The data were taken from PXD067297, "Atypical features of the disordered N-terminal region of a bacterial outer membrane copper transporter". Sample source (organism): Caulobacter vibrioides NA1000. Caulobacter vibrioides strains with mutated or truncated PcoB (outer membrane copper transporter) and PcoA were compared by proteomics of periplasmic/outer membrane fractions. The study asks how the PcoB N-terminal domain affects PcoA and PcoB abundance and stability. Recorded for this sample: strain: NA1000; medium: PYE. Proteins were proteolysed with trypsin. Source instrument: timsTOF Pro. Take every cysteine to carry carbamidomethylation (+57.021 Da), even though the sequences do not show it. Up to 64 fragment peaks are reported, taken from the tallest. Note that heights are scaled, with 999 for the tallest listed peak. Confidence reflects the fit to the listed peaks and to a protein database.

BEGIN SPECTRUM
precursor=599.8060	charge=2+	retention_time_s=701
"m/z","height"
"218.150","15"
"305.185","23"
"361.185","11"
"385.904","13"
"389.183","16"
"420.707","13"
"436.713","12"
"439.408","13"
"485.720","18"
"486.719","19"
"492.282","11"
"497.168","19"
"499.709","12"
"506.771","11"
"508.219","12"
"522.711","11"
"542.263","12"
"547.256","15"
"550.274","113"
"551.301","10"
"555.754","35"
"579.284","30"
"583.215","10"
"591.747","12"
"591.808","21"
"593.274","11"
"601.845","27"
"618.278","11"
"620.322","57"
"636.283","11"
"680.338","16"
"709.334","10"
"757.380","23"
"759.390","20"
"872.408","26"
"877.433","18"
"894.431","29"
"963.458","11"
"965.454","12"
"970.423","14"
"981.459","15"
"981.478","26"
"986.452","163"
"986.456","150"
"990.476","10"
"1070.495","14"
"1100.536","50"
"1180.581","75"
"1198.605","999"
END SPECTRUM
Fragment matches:
* 218.150 = y2 +AK
* 305.185 = y3 +S
* 620.322 = y6 +ESV
* 757.380 = y7 +H
* 872.408 = y8 +D
* 436.713 = y8++
* 986.452 = y9 +N
* 550.274 = y10++ +L
* 579.284 = b5
* 894.431 = b8 +ESV
* 981.459 = b9 +S
* 389.183 = b7-H2O++
* 963.458 = b9-H2O
* 1198.605 = prec
Peptide call: VLNDHESVSAK 0.99
Chemical formula: C50H83N15O19 | Monoisotopic mass: 1197.5990 Da | Error: -1.3 ppm | Explained intensity: 67% | Bond coverage: 7 of 10 | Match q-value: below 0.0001 | Protein match: LacI-family transcriptional regulator (CCNA_01020, A0A0H3C5A4) | Protein positions: 21-31 | Observed mass: 1197.597 Da | Order not shown by the fragments: E6-V8, A10-K11